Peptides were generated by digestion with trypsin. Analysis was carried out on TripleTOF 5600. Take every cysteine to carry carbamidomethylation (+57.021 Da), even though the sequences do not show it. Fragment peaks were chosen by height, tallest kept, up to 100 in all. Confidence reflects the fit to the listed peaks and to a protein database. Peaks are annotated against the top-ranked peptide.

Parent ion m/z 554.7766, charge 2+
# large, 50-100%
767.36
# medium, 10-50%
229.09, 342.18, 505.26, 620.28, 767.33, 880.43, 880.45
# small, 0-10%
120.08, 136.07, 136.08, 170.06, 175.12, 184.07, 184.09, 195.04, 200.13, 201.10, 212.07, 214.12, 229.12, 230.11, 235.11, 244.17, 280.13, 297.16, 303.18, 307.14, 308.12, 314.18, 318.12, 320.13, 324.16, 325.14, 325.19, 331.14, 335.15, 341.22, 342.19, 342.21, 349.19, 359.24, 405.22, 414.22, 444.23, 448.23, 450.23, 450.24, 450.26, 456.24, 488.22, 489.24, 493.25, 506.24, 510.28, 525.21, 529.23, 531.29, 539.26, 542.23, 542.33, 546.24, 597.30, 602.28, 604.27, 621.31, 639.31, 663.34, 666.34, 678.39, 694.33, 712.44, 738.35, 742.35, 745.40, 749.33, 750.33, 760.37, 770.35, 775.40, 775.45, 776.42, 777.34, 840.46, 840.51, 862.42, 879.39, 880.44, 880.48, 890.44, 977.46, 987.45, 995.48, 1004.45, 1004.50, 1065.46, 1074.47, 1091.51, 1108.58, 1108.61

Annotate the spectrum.
120.08: immonium F
201.10: a2+
212.07: b2-NH3+
229.09: b2+
314.18: a3+
318.12: y2-NH3+
324.16: b3-H2O+
335.15: y2+
342.18: b3+
448.23: y3+
488.22: y4-NH3+
489.24: b4+
505.26: y4+
546.24: precursor-NH3++
602.28: y5-H2O+
604.27: b5+
620.28: y5+
749.33: y6-H2O+
750.33: y6-NH3+
767.36: y6+
862.42: y7-H2O+
880.44: y7+
977.46: y8-NH3+

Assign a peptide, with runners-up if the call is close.
NNIFDGLCR
Confidence: probable

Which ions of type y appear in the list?
y2, y3, y4, y5, y6 and y7.

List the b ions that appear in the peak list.
b2, b3, b4 and b5.

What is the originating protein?
Uncharacterized protein (A0AAF5I2X7), residues 888 to 896; number of other genes with the same peptide: 1.

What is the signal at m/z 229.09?
The ion b2+ gives the peak at m/z 229.09; it corresponds to the first 2 residues (NN), charge 1+.